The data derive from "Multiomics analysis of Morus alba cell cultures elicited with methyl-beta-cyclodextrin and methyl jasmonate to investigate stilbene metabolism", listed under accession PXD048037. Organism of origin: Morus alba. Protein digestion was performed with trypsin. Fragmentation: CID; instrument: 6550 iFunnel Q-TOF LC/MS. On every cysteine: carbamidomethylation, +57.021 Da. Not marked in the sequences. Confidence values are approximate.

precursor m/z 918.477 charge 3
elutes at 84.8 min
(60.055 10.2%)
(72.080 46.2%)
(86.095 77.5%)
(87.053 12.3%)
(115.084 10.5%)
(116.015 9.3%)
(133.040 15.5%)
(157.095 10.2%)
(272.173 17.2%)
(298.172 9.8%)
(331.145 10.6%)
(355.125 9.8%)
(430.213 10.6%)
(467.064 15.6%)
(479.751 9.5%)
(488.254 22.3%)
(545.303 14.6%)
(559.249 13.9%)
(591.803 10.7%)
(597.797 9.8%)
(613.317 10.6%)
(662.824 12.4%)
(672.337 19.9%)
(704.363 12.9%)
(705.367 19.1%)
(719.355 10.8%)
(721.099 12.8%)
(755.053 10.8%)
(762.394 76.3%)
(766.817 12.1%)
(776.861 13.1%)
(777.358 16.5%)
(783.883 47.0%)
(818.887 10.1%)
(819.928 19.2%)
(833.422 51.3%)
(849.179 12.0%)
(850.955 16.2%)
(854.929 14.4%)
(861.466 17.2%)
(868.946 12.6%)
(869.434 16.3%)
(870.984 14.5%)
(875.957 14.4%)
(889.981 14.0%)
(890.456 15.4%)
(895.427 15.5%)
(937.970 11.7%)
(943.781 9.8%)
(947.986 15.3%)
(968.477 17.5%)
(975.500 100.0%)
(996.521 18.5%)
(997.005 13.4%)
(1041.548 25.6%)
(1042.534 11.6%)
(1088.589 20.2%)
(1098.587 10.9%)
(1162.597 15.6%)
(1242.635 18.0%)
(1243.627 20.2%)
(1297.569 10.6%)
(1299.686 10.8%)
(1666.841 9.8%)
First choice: VGICELPFHPISSEVIGGVGGTCVIR, confident
PTMs: only the fixed ones; Formula: C121H197N33O36S2; Calculated mass: 2752.4040 Da; Intensity explained: 57%; Cleavages seen: 13 of 25; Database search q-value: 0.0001
Assigned peaks: Imm-V (72.080) | Imm-L/I (86.095) | b2 (157.095) | int(GIC) (331.145) | b4 (430.213) | y10-NH3(2+) (479.751) | y10(2+) (488.254) | b5 (559.249) | int(PISSEV) (613.317) | b6 (672.337) | y6 (705.367) | b13(2+) (719.355) | y7 (762.394) | b14(2+) (783.883) | b15(2+) (833.422) | y17(2+) (850.955) | y8 (861.466) | b18-H2O(2+) (937.970) | y10 (975.500) | b19(2+) (996.521) | y20(2+) (1041.548) | y11 (1088.589) | y22(2+) (1162.597) | y23(2+) (1242.635) | y13-NH3 (1299.686)